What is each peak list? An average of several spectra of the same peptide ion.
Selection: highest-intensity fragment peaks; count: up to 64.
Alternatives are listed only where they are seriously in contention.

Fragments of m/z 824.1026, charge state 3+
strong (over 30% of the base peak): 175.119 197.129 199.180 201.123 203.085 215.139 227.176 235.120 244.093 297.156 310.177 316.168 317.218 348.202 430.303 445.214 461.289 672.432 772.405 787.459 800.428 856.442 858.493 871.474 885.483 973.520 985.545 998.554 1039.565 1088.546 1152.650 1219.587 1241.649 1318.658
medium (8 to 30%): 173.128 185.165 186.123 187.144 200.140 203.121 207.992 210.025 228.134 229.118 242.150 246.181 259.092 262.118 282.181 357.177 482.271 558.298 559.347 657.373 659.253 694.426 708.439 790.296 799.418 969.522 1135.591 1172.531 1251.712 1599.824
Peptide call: VCLELGGKAPAIVMDDADLELAVK (0.75); or VCLELGGKAPAIVMDDADIELAVK (0.20)
Fragment assignments (best match): GK internal (186.123) | KA internal (200.140) | DL-CO internal (201.123) | b(2) (203.085) | LGG internal (228.134) | DL internal (229.118) | y(2) (246.181) | PAI internal (282.181) | b(3) (316.168) | y(3) (317.218) | ELGG internal (357.177) | y(4) (430.303) | b(4) (445.214) | b(5) (558.298) | y(5) (559.347) | y(6) (672.432) | y(7) (787.459) | b(8) (800.428) | y(8) (858.493) | b(9) (871.474) | y(9) (973.520) | b(11) (1039.565) | y(10) (1088.546) | b(12) (1152.650) | y(11) (1219.587) | b(13) (1251.712) | y(12) (1318.658) | y(15) (1599.824)

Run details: Organism of origin: Escherichia coli. The data were collected using HCD fragmentation.